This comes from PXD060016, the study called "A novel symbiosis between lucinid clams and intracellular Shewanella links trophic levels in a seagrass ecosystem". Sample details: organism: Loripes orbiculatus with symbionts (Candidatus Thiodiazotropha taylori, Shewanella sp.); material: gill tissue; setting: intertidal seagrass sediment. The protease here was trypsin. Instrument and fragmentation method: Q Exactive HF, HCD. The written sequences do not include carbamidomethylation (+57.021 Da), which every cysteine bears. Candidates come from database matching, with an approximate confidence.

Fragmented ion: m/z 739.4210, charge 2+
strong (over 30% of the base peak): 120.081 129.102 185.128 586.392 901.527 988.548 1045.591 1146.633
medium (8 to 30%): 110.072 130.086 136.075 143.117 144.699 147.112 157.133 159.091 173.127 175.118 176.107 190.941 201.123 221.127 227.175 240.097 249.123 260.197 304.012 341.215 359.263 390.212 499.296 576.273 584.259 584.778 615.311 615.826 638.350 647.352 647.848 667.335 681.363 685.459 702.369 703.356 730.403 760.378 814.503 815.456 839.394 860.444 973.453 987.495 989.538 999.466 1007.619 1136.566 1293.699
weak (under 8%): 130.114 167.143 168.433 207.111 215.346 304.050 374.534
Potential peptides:
1. LAFTGSSEVGGIVLK (prob. 0.99)
PTMs: none
Calculated mass: 1476.8188 Da
Precursor mass error: +5.9 ppm
Intensity explained: 56%
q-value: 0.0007
Measured neutral mass: 1476.827 Da
Annotation: 147.112 = y(1), 260.197 = y(2), 359.263 = y(3), 586.392 = y(6), 685.459 = y(7), 814.503 = y(8), 901.527 = y(9), 1045.591 = y(11), 1146.633 = y(12), 1293.699 = y(13), 647.352 = y(13)++, 185.128 = b(2), 129.102 = y(1)-H2O, 130.086 = y(1)-NH3, 638.350 = y(13)-H2O++, 157.133 = a(2), 730.403 = parent-H2O++, 221.127 = int FT-CO, 249.123 = int FT, 120.081 = Imm-F, 647.848 = y(13)++ 13C